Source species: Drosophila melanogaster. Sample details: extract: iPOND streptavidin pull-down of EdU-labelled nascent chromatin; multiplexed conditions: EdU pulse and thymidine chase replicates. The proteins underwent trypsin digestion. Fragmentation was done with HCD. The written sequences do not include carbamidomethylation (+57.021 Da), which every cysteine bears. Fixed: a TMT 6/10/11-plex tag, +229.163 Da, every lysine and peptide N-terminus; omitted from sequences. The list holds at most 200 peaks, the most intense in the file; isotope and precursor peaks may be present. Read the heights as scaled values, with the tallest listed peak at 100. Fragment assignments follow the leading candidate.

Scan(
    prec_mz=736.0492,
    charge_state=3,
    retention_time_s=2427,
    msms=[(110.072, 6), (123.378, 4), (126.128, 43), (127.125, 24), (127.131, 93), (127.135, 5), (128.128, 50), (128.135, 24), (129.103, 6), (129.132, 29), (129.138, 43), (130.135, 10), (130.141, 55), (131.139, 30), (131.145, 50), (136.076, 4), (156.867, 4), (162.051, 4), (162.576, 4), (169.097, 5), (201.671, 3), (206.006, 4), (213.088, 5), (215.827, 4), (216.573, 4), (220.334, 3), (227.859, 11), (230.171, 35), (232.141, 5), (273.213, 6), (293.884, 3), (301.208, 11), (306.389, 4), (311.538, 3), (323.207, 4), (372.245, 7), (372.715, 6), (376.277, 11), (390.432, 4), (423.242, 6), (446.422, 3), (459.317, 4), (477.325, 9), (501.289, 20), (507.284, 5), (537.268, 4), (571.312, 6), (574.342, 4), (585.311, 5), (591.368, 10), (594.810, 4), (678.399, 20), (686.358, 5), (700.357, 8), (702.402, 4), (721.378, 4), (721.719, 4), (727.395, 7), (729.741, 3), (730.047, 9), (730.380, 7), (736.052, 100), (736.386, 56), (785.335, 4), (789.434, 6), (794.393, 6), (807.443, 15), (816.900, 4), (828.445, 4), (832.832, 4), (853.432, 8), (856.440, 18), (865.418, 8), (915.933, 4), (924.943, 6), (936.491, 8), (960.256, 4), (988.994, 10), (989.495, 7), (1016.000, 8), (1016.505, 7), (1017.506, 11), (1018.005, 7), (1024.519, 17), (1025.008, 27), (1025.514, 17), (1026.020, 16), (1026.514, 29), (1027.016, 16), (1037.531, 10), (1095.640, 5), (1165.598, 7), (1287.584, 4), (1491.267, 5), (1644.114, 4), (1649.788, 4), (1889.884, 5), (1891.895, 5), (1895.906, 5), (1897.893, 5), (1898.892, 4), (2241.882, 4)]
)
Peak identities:
* 376.277 = y1
* 477.325 = y2
* 591.368 = y3
* 678.399 = y4
* 807.443 = y5
* 936.491 = y6
* 1037.531 = y7
* 1165.598 = y8
* 853.432 = y13^2
* 301.208 = b1
* 372.245 = b2
* 501.289 = b3
* 372.715 = b5^2
* 585.311 = b9^2
* 700.357 = b11^2
* 865.418 = b14^2
* 915.933 = b15^2
* 459.317 = y2-H2O
* 574.342 = y3-NH3
* 789.434 = y5-H2O
* 727.395 = b5-NH3
* 856.440 = b6-NH3
* 273.213 = a1
* 730.047 = p-H2O^3
* 736.052 = p^3
* 169.097 = internal PA
* 230.171 = tag ion
* 126.128 = reporter
* 127.125 = reporter
* 127.131 = reporter
* 127.135 = reporter
* 128.128 = reporter
* 128.135 = reporter
* 129.132 = reporter
* 129.138 = reporter
* 130.135 = reporter
* 130.141 = reporter
* 131.139 = reporter
* 131.145 = reporter
* 730.380 = p-H2O^3 isotope
* 736.386 = p^3 isotope
Sequences that fit: {"AAESREPAQTEESNTK": "very strong"}
PTMs: only the fixed ones | Monoisotopic mass: 2205.1279 Da | Precursor mass error: -1.0 ppm | Matched intensity: 69% | Bond coverage: 12 of 15 | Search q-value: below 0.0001 | From protein: SD17909p (Cnx99A, Q86P47)